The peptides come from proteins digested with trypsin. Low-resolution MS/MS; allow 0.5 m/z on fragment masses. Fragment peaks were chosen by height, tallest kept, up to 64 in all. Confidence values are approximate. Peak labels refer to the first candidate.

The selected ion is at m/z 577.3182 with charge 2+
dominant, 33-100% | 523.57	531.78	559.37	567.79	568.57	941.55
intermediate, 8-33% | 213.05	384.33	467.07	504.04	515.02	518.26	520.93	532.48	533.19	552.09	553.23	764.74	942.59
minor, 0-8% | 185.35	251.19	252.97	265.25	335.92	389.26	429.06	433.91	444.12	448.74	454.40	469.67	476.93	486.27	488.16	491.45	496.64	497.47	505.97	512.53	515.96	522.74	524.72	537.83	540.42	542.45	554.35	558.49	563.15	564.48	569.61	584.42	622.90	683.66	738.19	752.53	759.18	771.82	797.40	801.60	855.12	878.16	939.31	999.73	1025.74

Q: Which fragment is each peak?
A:
- y3, 384.33
- y5, 584.42
- y7, 797.40
- y9, 941.55
- y10^2+, 520.93
- b2, 213.05
- b5-NH3, 454.40
- b8-H2O, 752.53
- a2, 185.35
- p-H2O^2+, 568.57
- y9 M+1, 942.59

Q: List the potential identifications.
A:
1. LVSGNVSIIDH | 99%